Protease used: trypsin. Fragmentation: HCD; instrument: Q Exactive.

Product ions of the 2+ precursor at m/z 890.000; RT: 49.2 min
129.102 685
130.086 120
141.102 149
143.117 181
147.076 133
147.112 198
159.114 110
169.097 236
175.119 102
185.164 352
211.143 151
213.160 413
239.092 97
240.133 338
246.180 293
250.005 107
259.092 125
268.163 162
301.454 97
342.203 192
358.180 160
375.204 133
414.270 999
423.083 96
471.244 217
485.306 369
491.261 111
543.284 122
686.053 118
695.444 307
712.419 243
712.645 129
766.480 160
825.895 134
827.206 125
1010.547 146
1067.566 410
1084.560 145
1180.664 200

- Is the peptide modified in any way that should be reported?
  No reportable modification.

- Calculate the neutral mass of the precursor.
  1777.985 Da [(m/z − 1.00728) × 2].

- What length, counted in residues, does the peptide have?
  Number of residues: 17.

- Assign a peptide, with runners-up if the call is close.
  #1 VLEEKLGDEAPIAPAVK	0.99

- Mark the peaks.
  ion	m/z
y1-H2O+	129.102
y1-NH3+	130.086
internal-AP-CO	141.102
y1+	147.112
internal-AP	169.097
a2+	185.164
internal-PI	211.143
b2+	213.160
internal-APA	240.133
y2+	246.180
internal-EE	259.092
internal-PAV	268.163
b3+	342.203
y4+	414.270
b4+	471.244
y5+	485.306
y7+	695.444
b6+	712.419
y8+	766.480
y10+	1010.547
y11+	1067.566
y12+	1180.664

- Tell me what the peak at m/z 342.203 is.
  m/z 342.203 is assigned as b3+, that is, the first 3 residues (VLE), charge 1+.